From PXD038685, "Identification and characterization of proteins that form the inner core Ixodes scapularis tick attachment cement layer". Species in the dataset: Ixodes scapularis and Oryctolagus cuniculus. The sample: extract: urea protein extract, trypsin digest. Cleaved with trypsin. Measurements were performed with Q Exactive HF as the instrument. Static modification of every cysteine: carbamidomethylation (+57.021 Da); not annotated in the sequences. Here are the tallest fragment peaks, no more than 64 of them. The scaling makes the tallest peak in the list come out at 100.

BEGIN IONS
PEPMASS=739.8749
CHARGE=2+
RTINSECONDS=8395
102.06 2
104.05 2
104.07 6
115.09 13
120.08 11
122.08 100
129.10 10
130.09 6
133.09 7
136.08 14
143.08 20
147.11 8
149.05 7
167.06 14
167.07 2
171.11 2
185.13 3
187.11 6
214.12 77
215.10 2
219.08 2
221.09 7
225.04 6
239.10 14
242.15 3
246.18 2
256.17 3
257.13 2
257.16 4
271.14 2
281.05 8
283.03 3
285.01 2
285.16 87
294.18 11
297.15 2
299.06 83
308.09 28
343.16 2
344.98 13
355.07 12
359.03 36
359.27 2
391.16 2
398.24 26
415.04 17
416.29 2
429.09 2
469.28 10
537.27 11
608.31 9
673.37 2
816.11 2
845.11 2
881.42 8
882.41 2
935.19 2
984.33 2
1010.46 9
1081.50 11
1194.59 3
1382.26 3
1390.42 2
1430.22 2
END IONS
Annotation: 147.11 -> y1, 294.18 -> y2, 537.27 -> y4, 608.31 -> y5, 881.42 -> y7, 1010.46 -> y8, 1081.50 -> y9, 1194.59 -> y10, 143.08 -> b1, 214.12 -> b2, 285.16 -> b3, 398.24 -> b4, 469.28 -> b5, 129.10 -> y1-H2O, 130.09 -> y1-NH3, 115.09 -> a1, 257.16 -> a3, 185.13 -> AL internal, 256.17 -> AAL internal, 391.16 -> NEF internal, 102.06 -> imm E, 120.08 -> imm F
Assignment: [Carbamyl]-VAALAECIANEFK
Reliability: 90%
Competing matches: none found
Formula: C64H103N17O21S; Theoretical neutral mass: 1477.7235 Da; Precursor mass error: +7.9 ppm; Cleavages seen: 10 of 12; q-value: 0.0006; Residues the ladder does not order: C7-I8, N10-E11